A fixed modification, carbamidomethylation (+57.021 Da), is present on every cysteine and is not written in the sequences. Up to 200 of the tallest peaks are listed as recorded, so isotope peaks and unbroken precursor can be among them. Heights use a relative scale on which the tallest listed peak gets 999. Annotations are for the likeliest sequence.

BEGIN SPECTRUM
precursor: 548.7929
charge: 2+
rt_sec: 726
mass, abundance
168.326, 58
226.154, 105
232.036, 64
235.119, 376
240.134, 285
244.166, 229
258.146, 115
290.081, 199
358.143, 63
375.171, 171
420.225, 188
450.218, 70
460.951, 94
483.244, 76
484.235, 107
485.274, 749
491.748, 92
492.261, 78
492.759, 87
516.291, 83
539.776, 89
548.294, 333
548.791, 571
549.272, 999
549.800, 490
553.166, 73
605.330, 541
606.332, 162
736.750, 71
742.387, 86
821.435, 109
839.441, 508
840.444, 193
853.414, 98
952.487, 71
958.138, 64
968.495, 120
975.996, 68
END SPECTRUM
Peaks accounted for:
* 226.154 = y2-H2O
* 235.119 = int(PH)
* 240.134 = b2-H2O
* 244.166 = y2
* 258.146 = b2
* 420.225 = y7²⁺
* 492.261 = b4
* 548.791 = p²⁺
* 605.330 = y5
* 606.332 = y5 M+1
* 742.387 = y6
* 821.435 = y7-H2O
* 839.441 = y7
* 840.444 = y7 M+1
* 853.414 = b7
* 968.495 = y8
Ranking:
#1 KEPHPYTPK [0.99]
Modified residues: none | Elemental formula: C51H77N13O14 | Theoretical neutral mass: 1095.5713 Da | Matched intensity: 47% | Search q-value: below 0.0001 | Organism: Aquifex aeolicus

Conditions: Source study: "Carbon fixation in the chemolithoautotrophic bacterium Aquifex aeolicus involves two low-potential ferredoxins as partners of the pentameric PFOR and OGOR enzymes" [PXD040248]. This one is from Aquifex aeolicus. Recorded for this sample: strain: VF5; material: cells; medium: SME mineral medium with thiosulfate under H2/CO2; time: late exponential phase; extract: total protein extract (5% SDS), S-Trap digestion. Proteins were proteolysed with trypsin. How were the spectra acquired? On Q Exactive, using HCD.